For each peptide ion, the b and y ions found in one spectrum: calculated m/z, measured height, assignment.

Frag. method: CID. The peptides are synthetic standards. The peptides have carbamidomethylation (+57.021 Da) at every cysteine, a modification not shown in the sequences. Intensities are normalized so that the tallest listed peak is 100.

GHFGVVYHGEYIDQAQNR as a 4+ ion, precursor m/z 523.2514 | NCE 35
171.582 1 b3(2+)
175.119 1 y1
195.088 1 b2
200.092 2 b4(2+)
209.114 4 y3(2+)
244.632 12 y4(2+)
289.162 20 y2
299.817 13 b8(3+)
308.662 11 y5(2+)
318.824 1 b9(3+)
342.156 1 b3
361.838 1 b10(3+)
366.175 10 y6(2+)
380.692 1 b7(2+)
399.178 1 b4
417.220 83 y3
422.717 1 y7(2+)
449.222 1 b8(2+)
453.888 13 b12(3+)
488.258 43 y4
498.246 6 b5
504.249 1 y8(2+)
534.916 17 b14(3+)
542.254 14 b10(2+)
564.609 1 y14(3+)
583.617 1 y15(3+)
597.281 1 y10(2+)
597.314 1 b6
616.316 13 y5
623.786 91 b11(2+)
632.639 2 y16(3+)
639.296 2 b17(3+)
665.810 1 y11(2+)
678.326 1 y17(3+)
680.328 100 b12(2+)
731.343 8 y6
737.841 56 b13(2+)
747.342 3 y12(2+)
760.378 1 b7
796.876 1 y13(2+)
801.870 54 b14(2+)
837.389 9 b15(2+)
844.427 1 y7
846.410 1 y14(2+)
874.921 1 y15(2+)
897.437 1 b8
901.418 1 b16(2+)
948.455 1 y16(2+)
954.458 1 b9
958.440 1 b17(2+)
1007.490 1 y8
1083.501 1 b10
1246.564 1 b11
1359.648 1 b12

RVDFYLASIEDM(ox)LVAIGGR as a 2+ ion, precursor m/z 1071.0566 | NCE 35
371.204 27 b3
402.246 2 y4
473.283 4 y5
474.253 1 y9(2+)
518.272 5 b4
533.290 1 b9(2+)
538.774 1 y10(2+)
572.352 2 y6
595.316 2 y11(2+)
638.832 1 y12(2+)
655.325 2 b11(2+)
674.350 1 y13(2+)
681.336 4 b5
685.436 3 y7
728.842 1 b12(2+)
785.385 1 b13(2+)
794.420 6 b6
812.424 2 y15(2+)
832.471 43 y8
865.457 9 b7
926.979 2 b16(2+)
947.498 11 y9
952.489 6 b8
984.001 2 b18(2+)
1065.573 1 b9
1076.541 1 y10
1189.625 2 y11
1194.615 20 b10
1276.657 5 y12
1309.642 100 b11
1347.694 6 y13
1456.678 2 b12
1460.778 2 y14
1569.762 1 b13
1623.841 3 y15
1668.830 4 b14
1739.867 3 b15
1770.909 21 y16
1852.951 2 b16
1885.936 2 y17
1966.994 2 b18
1985.005 2 y18

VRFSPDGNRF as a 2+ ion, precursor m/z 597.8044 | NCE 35
256.177 6 b2
294.169 1 b5(2+)
322.187 8 y2
351.682 1 b6(2+)
353.169 1 y6(2+)
380.193 1 b7(2+)
396.685 1 y7(2+)
403.245 3 b3
436.230 1 y3
437.214 1 b8(2+)
470.220 1 y8(2+)
490.277 8 b4
493.252 100 y4
515.265 26 b9(2+)
548.270 1 y9(2+)
587.330 1 b5
608.279 1 y5
702.357 94 b6
705.331 10 y6
759.378 2 b7
792.363 8 y7
873.421 3 b8
939.432 16 y8
1029.522 1 b9
1095.533 1 y9